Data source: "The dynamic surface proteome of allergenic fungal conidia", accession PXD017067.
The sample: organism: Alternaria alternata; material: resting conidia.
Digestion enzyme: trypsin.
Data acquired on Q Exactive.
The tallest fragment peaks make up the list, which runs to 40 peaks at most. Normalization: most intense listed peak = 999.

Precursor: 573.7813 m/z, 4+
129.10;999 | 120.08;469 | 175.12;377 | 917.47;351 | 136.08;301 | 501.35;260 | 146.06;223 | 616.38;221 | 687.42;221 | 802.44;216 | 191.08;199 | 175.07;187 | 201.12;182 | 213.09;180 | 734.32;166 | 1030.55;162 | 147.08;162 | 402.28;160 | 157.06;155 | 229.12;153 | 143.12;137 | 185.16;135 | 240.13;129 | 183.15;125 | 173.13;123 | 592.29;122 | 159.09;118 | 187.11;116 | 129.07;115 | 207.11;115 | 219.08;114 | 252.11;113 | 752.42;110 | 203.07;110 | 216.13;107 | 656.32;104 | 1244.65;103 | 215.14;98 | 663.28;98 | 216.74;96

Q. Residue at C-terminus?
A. Arginine (R).

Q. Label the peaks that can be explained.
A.
175.12 y1 +R
402.28 y3 +VK
501.35 y4 +V
616.38 y5 +D
687.42 y6 +A
802.44 y7 +D
917.47 y8 +D
1030.55 y9 +L
1244.65 y11 +DV
219.08 b2 +MS
191.08 a2
656.32 int PDSKID

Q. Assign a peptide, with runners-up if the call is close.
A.
1. MSSSDPDSKIDVLDDADVVKR: 99%

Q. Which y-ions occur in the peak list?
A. y1, y3, y4, y5, y6, y7, y8, y9 and y11.